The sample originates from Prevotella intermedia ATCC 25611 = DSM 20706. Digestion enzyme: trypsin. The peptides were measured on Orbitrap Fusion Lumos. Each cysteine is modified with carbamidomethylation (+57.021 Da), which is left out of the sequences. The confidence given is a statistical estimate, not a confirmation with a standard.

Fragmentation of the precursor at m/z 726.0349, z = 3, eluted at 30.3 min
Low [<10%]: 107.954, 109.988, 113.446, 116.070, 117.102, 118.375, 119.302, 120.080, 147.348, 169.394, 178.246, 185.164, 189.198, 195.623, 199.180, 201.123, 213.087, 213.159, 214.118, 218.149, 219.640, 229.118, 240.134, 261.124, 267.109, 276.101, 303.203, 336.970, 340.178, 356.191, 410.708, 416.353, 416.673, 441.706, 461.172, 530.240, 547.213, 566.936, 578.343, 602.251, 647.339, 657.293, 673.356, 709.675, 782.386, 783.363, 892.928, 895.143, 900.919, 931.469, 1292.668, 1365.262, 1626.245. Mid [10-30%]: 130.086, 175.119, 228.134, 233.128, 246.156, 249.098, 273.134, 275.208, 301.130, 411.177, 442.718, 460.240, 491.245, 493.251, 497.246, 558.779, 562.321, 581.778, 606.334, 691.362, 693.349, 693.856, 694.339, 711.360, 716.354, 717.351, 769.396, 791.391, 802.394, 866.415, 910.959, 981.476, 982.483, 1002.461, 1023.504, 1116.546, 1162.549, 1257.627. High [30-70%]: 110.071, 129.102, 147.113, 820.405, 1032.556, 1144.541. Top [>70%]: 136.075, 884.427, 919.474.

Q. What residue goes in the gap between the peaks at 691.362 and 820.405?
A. That is a gap of 129.043, so it matches glutamate (E) (residue mass 129.043).

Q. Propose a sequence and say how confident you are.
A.
- VQQHIYDPYIVEETGEKK (firm, 99%)

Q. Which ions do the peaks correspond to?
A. 110.071 -> H immonium, 129.102 -> y1-H2O, 130.086 -> y1-NH3, 136.075 -> Y immonium, 147.113 -> y1, 185.164 -> int. IV-CO, 201.123 -> int. VE-CO, 213.087 -> int. DP, 213.159 -> int. IV, 228.134 -> b2, 229.118 -> int. VE, 233.128 -> int. PY-CO, 261.124 -> int. PY, 275.208 -> y2, 356.191 -> b3, 410.708 -> y7++, 442.718 -> b7++, 460.240 -> y8++, 491.245 -> b8++, 493.251 -> b4, 562.321 -> y5, 578.343 -> a5, 606.334 -> b5, 673.356 -> y6-H2O, 691.362 -> y6, 769.396 -> b6, 802.394 -> y7-H2O, 820.405 -> y7, 866.415 -> b7-H2O, 884.427 -> b7, 910.959 -> y15++, 919.474 -> y8, 981.476 -> b8, 982.483 -> b8 13C, 1032.556 -> y9, 1116.546 -> a9, 1144.541 -> b9, 1257.627 -> b10, 1292.668 -> y11

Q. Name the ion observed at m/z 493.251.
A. m/z 493.251 is labelled b4, which refers to the first 4 residues (VQQH), charge 1+.

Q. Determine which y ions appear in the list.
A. y1, y2, y5, y6, y7, y8, y9, y11 and y15.

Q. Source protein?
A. Fused gamma-glutamyl-gamma-aminobutyrate hydrolase/peptidase (CTM59_06530, A0A2M8TP61), residues 141 to 158; it is shared, with other genes numbering 11.